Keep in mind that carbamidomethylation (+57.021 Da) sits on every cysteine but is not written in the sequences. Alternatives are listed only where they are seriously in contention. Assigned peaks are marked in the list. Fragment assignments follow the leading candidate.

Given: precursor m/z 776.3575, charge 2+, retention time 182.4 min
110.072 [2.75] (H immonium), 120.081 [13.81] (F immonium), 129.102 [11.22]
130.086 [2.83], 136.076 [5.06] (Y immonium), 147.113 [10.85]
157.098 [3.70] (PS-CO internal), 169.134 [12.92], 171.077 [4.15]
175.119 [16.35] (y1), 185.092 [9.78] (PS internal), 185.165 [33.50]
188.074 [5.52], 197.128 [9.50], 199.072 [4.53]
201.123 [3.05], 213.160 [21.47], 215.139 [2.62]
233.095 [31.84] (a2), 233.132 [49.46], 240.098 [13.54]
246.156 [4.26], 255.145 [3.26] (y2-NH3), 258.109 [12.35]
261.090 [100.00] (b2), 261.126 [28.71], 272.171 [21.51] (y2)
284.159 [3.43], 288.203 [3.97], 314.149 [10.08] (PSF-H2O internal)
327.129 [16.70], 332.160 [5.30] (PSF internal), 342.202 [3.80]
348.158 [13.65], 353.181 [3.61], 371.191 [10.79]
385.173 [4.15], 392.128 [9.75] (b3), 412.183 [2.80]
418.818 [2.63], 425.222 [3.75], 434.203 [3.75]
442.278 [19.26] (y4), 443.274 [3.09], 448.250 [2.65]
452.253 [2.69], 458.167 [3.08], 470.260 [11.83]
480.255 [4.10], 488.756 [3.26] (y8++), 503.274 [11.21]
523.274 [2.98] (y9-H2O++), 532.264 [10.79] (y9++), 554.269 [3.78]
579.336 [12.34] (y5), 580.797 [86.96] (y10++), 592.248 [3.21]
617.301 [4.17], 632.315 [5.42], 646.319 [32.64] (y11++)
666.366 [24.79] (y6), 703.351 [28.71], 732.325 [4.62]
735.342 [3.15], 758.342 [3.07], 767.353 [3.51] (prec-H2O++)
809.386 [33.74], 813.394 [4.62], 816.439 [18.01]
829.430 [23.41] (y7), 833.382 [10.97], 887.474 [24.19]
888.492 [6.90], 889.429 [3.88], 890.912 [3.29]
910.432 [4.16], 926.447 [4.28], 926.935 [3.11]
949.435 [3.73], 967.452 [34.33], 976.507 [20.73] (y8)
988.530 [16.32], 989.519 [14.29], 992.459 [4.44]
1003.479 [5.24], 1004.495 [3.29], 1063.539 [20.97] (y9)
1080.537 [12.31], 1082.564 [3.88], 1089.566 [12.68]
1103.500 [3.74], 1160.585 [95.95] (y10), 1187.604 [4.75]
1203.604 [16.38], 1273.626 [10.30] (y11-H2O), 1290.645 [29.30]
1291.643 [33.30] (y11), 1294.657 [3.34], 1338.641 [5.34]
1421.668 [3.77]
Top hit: MEMPSFYSHGLPR (99%)
Modified residues: none
Molecular formula: C69H102N18O19S2
Theoretical neutral mass: 1550.7010 Da
Precursor error: -0.4 ppm
Share of listed intensity explained: 48%
Protein: Double-stranded RNA-specific adenosine deaminase (ADAR, P55265)
Position in protein: 477-489
Observed mass: 1550.700 Da
Order not shown by the fragments: M1-E2, G10-L11

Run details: The sample was sourced from Homo sapiens. Conditions of this sample: material: peripheral blood mononuclear cell nuclear extract; treatment: none (nuclear proteome); extract: nuclear extract, FASP digest; method: label-free, SAX fractionation; fraction: SAX pH 8. Ions fragmented via HCD.